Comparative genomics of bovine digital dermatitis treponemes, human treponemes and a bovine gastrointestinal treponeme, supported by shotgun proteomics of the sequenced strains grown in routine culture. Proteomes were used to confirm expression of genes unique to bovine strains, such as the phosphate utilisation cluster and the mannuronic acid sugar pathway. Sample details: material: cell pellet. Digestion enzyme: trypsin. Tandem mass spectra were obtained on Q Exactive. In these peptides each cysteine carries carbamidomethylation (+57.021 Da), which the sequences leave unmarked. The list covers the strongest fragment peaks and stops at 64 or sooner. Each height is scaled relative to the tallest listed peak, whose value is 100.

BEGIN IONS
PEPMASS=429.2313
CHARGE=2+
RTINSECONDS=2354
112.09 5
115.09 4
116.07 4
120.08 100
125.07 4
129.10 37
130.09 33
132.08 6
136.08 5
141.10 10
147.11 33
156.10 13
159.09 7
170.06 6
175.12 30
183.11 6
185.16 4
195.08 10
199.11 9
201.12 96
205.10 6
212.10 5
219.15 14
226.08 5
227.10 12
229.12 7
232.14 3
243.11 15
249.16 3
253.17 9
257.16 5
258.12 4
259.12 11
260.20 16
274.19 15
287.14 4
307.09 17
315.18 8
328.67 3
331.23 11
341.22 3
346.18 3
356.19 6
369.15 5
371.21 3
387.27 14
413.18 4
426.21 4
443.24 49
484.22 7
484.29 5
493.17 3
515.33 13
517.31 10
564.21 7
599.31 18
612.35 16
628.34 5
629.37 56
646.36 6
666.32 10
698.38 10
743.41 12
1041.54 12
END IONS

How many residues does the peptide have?
The peptide is 7 residues long.

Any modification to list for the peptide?
None to report.

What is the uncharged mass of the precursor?
Mass (neutral) 856.448 Da, computed as (m/z − 1.00728) × 2.

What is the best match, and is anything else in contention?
{"NPEWALK": "confident, 99%"}

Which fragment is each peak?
[(129.10, "y1-H2O"), (130.09, "y1-NH3"), (147.11, "y1"), (159.09, "imm W"), (195.08, "b2-NH3"), (212.10, "b2"), (260.20, "y2"), (331.23, "y3"), (517.31, "y4"), (628.34, "y5-H2O"), (646.36, "y5"), (743.41, "y6")]